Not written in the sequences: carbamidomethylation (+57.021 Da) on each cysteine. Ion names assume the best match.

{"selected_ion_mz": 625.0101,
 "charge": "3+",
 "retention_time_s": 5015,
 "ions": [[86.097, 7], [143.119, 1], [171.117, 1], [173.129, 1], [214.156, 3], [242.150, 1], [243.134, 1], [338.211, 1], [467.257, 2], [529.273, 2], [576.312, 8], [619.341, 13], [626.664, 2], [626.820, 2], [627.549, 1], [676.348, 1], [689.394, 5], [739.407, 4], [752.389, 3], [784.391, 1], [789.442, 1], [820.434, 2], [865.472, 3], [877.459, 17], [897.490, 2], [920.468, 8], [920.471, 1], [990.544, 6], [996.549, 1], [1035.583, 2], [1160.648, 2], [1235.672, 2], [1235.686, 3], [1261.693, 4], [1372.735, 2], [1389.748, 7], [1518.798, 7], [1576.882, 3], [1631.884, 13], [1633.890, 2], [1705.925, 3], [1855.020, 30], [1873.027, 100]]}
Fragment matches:
ion	m/z
parent	1873.03
y8	877.46
y15	1631.88
parent-NH3+++	619.34
y5	576.31
y14	1518.80
imm(L/I)	86.10
y13	1389.75
y9	990.54
y6	689.39
y12	1261.69
a2	214.16
b8-H2O	865.47
b7-H2O	752.39
y11	1160.65
b10-H2O	1035.58
y7	820.43
y13-NH3	1372.74
b2	242.15
b3-NH3	338.21
Peptide candidates:
  QILEQTGLLGMIGKSER: 99%
Modifications: none | Share of listed intensity explained: 73% | Measured neutral mass: 1872.008 Da | Order taken from the database: Q1-I2, G7-L8, G13-R17

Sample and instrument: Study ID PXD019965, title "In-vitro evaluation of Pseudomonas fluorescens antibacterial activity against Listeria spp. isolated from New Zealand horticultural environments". The sample material stems from Pseudomonas fluorescens. The sample: material: cells; medium: BHI broth; time: 24 h growth; extract: whole-cell lysate, tryptic digest. The digestion used trypsin. These spectra were measured on TripleTOF 6600.